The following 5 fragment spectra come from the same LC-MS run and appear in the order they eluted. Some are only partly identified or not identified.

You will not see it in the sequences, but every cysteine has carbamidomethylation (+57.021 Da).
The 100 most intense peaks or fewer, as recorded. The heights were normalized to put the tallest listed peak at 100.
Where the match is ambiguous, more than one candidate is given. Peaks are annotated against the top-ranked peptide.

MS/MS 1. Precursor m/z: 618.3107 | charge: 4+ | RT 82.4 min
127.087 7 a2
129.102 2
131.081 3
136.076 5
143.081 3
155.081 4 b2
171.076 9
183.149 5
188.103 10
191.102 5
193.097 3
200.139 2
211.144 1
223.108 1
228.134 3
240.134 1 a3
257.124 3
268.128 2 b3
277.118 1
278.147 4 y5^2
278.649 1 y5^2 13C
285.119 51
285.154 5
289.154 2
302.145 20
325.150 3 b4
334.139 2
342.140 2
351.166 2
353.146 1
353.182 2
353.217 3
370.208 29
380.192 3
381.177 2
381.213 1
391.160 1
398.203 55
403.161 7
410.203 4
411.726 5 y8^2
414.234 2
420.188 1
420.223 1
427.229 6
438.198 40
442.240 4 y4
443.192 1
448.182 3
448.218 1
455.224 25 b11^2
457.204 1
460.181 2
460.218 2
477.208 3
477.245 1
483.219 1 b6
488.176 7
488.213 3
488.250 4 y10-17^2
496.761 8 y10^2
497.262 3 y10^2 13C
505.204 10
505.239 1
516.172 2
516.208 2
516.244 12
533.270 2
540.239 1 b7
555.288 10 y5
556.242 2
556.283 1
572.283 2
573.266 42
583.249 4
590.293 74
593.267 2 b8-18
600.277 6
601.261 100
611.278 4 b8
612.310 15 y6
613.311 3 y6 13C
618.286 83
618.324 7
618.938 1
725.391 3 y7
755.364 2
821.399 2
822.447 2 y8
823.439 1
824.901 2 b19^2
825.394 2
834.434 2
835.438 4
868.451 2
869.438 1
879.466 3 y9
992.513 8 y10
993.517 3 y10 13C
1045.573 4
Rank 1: GPP(ox)GSAGAP(ox)GKDGLNGLP(ox)GPIGP(ox)P(ox)GPR (possible, 55%) or GP(ox)PGSAGAP(ox)GKDGLNGLP(ox)GPIGP(ox)P(ox)GPR (unlikely, 10%)
Localization is not certain.
Neutral mass: 2469.214 Da

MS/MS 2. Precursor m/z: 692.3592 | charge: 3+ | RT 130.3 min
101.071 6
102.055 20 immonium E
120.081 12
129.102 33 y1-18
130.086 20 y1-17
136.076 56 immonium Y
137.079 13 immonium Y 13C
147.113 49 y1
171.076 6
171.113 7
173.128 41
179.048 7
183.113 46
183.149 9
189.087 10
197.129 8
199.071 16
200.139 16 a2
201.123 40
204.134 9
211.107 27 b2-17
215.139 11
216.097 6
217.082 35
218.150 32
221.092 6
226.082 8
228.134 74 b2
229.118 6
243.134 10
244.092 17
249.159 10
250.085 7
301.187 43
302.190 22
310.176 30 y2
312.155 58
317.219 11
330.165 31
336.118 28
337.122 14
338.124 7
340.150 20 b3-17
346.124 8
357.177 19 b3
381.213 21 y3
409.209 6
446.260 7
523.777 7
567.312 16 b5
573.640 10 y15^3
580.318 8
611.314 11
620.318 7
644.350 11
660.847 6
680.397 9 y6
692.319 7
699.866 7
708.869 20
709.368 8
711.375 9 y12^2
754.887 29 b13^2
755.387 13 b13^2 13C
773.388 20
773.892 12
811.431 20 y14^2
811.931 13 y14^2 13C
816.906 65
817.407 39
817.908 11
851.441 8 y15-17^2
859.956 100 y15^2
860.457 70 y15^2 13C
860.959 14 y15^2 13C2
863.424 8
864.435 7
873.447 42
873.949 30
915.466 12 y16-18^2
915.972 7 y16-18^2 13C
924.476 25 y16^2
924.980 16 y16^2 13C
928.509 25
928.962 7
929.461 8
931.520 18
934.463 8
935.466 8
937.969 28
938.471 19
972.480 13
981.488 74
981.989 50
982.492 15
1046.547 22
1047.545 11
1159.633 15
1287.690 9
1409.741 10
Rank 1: LNEPLSNEDRNLLSVAYK (probable, 90%)
Calculated monoisotopic mass: 2074.0695 Da
Protein: 14-3-3 protein eta (YWHAH, Q04917)
Location: 33-50
Taxon: Homo sapiens
Neutral mass: 2074.056 Da
Specificity: one end was not made by the enzyme
Order taken from the database: L1-N2, N7-L12, S14-V15

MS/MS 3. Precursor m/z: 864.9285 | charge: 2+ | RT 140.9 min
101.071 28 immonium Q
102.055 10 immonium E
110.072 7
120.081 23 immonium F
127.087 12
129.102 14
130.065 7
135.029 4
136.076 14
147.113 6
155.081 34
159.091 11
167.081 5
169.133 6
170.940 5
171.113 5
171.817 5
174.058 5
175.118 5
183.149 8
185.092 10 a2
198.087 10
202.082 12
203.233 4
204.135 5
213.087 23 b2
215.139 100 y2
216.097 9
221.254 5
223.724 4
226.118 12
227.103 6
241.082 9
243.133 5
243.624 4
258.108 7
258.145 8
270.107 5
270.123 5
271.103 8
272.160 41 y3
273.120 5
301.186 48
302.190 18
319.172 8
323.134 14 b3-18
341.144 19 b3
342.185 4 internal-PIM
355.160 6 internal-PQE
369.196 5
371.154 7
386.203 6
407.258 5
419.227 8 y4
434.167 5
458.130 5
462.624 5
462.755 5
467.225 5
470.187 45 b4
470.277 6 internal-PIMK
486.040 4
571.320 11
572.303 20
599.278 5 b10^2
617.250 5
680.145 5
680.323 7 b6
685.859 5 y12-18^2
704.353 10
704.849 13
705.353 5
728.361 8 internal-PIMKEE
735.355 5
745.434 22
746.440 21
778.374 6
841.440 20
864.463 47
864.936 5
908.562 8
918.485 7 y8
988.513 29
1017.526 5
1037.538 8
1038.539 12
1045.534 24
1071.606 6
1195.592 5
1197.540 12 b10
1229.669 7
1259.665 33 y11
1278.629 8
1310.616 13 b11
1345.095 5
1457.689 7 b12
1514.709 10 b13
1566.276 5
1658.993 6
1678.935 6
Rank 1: DPQEPIMKEEIFGPV (confident, 99%)
Calculated monoisotopic mass: 1727.8440 Da
Protein: Delta-1-pyrroline-5-carboxylate dehydrogenase, mitochondrial (ALDH4A1, P30038)
Location: 438-452
Taxon: Homo sapiens
Neutral mass: 1727.842 Da
Specificity: one end was not made by the enzyme
Order taken from the database: D1-P2, P5-I6, K8-E10, P14-V15

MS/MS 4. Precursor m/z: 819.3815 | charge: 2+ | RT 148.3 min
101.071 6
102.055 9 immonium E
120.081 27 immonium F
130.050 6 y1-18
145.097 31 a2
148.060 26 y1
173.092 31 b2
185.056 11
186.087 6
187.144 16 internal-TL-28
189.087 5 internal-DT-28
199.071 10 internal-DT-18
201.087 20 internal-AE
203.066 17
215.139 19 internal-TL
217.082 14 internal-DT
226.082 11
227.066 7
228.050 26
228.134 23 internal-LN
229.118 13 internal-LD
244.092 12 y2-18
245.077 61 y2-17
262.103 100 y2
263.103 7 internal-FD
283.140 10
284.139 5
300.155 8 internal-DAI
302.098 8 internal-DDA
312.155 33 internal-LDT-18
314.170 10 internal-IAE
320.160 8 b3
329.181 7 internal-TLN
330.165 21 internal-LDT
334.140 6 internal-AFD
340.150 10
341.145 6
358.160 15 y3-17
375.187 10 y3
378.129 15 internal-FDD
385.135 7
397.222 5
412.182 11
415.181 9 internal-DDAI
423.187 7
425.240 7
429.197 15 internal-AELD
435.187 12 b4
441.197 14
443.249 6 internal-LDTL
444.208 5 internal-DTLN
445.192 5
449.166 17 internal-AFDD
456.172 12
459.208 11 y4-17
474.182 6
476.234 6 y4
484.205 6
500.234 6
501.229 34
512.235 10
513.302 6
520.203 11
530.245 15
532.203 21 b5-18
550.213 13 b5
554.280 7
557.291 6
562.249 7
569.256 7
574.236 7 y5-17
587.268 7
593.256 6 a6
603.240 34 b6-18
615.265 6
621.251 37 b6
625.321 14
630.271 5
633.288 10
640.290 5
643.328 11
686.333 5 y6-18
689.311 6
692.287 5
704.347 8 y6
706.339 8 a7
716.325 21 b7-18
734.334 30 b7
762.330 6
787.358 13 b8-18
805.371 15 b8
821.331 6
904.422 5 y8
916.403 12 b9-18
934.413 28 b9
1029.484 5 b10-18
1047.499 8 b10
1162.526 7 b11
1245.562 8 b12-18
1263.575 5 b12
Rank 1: TAFDDAIAELDTLNE (confident, 99%)
Calculated monoisotopic mass: 1636.7468 Da
Protein: 14-3-3 protein gamma (YWHAG, P61981)
Location: 199-213
Taxon: Homo sapiens
Neutral mass: 1636.748 Da
Specificity: one end was not made by the enzyme
Order taken from the database: T1-A2

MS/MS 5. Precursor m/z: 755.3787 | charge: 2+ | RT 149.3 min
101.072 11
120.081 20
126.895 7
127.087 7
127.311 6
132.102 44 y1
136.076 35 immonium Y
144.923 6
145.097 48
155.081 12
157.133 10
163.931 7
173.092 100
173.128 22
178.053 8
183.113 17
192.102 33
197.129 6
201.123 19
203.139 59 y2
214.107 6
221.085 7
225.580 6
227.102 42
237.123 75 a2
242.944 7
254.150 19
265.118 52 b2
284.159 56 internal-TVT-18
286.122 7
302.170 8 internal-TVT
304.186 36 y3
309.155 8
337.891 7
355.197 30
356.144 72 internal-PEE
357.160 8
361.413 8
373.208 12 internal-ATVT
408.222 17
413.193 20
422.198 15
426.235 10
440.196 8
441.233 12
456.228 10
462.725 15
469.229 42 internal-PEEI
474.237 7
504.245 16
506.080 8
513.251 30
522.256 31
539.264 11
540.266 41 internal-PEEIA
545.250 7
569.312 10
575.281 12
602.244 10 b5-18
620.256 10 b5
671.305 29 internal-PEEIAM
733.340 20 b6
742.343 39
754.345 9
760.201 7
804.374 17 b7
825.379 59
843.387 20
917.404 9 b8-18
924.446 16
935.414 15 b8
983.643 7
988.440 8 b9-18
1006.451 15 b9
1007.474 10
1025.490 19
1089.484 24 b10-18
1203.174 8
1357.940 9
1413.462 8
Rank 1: YTPEEIAMATVTAL (confident, 99%)
Calculated monoisotopic mass: 1508.7432 Da
Protein: Fructose-bisphosphate aldolase C (ALDOC, P09972)
Location: 244-257
Taxon: Homo sapiens
Neutral mass: 1508.743 Da
Specificity: one end was not made by the enzyme
Order taken from the database: Y1-T2, P3-E5, T10-V11

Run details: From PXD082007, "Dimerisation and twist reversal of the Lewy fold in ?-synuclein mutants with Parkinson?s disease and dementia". The sample was sourced from Homo sapiens. Sarkosyl-insoluble pellets dissolved in hexafluoroisopropanol, dried, reduced/alkylated in urea, digested with Lys-C then trypsin, desalted on C18/Poros R3 stage tips; label-free LC-MS/MS on Q Exactive Plus Orbitrap. Recorded for this sample: material: brain; extract: sarkosyl-insoluble fraction; clinical group: Parkinson's disease; method: label-free LC-MS/MS, Q Exactive Plus. Digestion: trypsin. Note that fragmentation was by HCD.